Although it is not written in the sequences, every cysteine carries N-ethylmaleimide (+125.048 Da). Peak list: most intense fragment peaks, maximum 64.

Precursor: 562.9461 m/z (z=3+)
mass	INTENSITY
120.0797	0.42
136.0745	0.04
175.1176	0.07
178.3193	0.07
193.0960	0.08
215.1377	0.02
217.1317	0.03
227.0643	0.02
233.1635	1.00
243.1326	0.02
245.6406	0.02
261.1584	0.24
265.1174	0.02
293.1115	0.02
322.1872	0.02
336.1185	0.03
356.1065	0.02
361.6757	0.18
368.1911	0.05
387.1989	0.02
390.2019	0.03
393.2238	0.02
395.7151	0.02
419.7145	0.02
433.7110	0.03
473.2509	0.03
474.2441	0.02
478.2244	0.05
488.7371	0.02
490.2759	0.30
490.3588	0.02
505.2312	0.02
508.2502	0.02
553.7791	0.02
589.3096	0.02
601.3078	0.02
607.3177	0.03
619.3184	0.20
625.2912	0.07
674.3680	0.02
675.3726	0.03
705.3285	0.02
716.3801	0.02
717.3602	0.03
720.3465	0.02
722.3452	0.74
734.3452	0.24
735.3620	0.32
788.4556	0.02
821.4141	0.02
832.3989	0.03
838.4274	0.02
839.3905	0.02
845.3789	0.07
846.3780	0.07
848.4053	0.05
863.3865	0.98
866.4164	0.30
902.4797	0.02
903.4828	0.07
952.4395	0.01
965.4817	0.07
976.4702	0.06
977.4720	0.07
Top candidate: EGAHIVQMVPFSSER
Certainty: 0.99
PTMs: none
Molecular formula: C73H115N21O23S
Calculated monoisotopic mass: 1685.8195 Da
Cleavages seen: 8 of 14
Marked peaks: 722.35 -> y6 | 120.08 -> immonium F | 866.42 -> b8 | 361.68 -> y6++ | 965.48 -> b9 | 625.29 -> y5 | 175.12 -> y1 | 368.19 -> b7++ | 478.22 -> y4 | 848.41 -> b8-H2O | 433.71 -> b8++ | 717.36 -> b7-H2O | 607.32 -> b6 | 821.41 -> y7 | 508.25 -> b5 | 322.19 -> int(AHI) | 589.31 -> b6-H2O | 474.24 -> b9-H2O++

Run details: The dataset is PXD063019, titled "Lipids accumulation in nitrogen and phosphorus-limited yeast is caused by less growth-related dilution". Species listed for the study: Yarrowia lipolytica and Rhodotorula toruloides. The sample: strain: IFO0880; material: cells; method: label-free data-dependent acquisition, Orbitrap Fusion Lumos. Cleaved with trypsin. Fragmentation was done with HCD.